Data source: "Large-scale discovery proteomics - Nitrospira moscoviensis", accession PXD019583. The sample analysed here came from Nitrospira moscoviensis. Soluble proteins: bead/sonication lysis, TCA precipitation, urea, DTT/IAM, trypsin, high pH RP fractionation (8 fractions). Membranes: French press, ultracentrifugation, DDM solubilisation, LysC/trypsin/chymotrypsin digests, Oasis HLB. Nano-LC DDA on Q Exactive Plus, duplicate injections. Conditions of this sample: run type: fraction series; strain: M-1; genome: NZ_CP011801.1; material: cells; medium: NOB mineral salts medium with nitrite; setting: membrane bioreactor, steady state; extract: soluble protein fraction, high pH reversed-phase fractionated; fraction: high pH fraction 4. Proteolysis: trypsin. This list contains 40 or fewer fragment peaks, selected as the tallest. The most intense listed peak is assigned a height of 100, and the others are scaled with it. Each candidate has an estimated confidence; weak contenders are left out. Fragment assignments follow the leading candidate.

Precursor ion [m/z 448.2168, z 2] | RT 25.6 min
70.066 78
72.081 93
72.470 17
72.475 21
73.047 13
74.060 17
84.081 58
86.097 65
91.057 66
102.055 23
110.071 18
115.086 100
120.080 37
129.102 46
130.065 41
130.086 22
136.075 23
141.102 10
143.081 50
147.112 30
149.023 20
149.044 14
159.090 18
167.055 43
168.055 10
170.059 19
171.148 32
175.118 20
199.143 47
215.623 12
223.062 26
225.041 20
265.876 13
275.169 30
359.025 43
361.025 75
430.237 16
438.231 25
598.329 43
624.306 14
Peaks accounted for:
y1: 147.11
y3: 275.17
y4: 438.23
y5: 624.31
b2: 143.08
y1-H2O: 129.10
y1-NH3: 130.09
a2: 115.09
K-NH3 immonium: 84.08
E immonium: 102.06
Y immonium: 136.08
W immonium: 159.09
Possible peptides: {"AAEWYGAK": "firm"}
Modifications: none; Precursor mass error: -5.0 ppm; Protein's organism: Nitrospira moscoviensis; Stretches of unproven order: G6-A7